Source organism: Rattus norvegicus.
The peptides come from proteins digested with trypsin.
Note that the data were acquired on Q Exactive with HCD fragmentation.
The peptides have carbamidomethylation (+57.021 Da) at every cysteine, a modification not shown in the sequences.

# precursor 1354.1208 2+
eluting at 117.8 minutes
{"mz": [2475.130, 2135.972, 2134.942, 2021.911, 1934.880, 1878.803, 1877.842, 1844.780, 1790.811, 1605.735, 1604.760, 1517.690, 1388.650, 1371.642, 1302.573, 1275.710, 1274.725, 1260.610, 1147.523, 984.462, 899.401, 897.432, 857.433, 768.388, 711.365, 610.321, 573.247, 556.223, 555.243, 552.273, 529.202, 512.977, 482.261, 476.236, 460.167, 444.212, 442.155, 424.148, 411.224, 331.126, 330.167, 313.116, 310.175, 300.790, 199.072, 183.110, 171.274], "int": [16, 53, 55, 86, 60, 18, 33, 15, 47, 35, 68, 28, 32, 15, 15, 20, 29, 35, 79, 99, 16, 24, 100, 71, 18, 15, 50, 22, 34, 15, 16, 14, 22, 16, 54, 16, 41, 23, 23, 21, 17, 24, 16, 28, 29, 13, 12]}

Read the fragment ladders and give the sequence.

Precursor neutral mass is 2706.227 Da (m/z 1354.1208, charge state 2+).

The y ladder begins at 19.018 (water plus a proton) and is read from the C-terminus:
y2 310.175: +291.157 = maybe K + Y; order not shown
y3 411.224: +101.049 = T
y4 482.261: +71.037 = A
y5 610.321: +128.060 = Q
y6 711.365: +101.044 = T
y7 768.388: +57.023 = G
y8 897.432: +129.044 = E
y9 984.462: +87.030 = S
y10 1147.523: +163.061 = Y
y11 1260.610: +113.087 = L/I
y12 1388.650: +128.040 = Q
y13 1517.690: +129.040 = E
y15 1790.811: +273.121 = maybe C(+57.02) + L/I, or S + W; order not shown
y16 1877.842: +87.031 = S
y17 1934.880: +57.038 = G
y18 2021.911: +87.031 = S
What is left from the last y ion to MH+: 685.32 = a stretch of undetermined residues

Stepping through the b ions from the N-terminus, beginning from a proton (1.007):
b(n) 331.126: +330.119 = a stretch of undetermined residues
b(n) 460.167: +129.041 = E
b(n) 573.247: +113.080 = L/I

Given the precursor mass, the b ion at 573.247 and the y ion at 2021.911 break bonds that are 113.08 apart: L/I

Combined: <gap 330.119>ELLSGS<gap 273.121>EQLYSEGTQAT<gap 291.157>. These steps give only the mass of each gap. Leu and Ile weigh the same, so both are written L.

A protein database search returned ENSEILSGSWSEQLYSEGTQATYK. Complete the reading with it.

- ENS: calculated 330.118, observed 330.119
- WS: calculated 273.111, observed 273.121
- YK: calculated 291.158, observed 291.157
Whole peptide: calculated 2706.230 Da, measured 2706.227.

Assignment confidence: near certain
Fragment assignments: 310.175 [y2], 411.224 [y3], 482.261 [y4], 610.321 [y5], 711.365 [y6], 768.388 [y7], 897.432 [y8], 984.462 [y9], 1147.523 [y10], 1260.610 [y11], 1388.650 [y12], 1517.690 [y13], 1604.760 [y14], 1790.811 [y15], 1877.842 [y16], 1934.880 [y17], 2021.911 [y18], 331.126 [b3], 460.167 [b4], 573.247 [b5], 1371.642 [y12-17], 313.116 [b3-18], 442.155 [b4-18], 555.243 [b5-18], 556.223 [b5-17], 899.401 [b9-18], 330.167 [int. SEI]